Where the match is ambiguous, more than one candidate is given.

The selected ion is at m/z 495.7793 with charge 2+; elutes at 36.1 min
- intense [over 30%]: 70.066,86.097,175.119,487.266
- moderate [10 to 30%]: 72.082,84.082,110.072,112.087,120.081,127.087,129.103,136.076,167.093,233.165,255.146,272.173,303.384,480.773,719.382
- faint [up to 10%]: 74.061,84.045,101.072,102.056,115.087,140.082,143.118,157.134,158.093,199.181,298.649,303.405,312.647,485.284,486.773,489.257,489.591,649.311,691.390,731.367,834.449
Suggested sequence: RGSLAFSPR
Confidence: 99%
Modifications: none
Elemental formula: C43H71N15O12
Monoisotopic mass: 989.5407 Da
Precursor mass error: +3.4 ppm
Intensity explained: 56%
Bond coverage: 4 of 8
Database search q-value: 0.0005
Ion assignments:
70.066  imm. P
86.097  imm. L/I
112.087  imm. R-NH3
120.081  imm. F
158.093  y1-NH3
175.119  y1
255.146  y2-NH3
272.173  y2
485.284  b5
486.773  precursor-H2O^2
487.266  precursor-NH3^2
691.390  a7
719.382  b7
834.449  y8

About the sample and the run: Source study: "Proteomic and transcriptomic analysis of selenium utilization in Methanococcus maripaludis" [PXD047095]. organism=Methanococcus maripaludis. Sample details: strain: JJ (DSM 2067); genome: CP026606; material: cells; medium: McSe medium. Proteins were cut into peptides with trypsin. Precursors were fragmented using HCD; instrument: Q Exactive.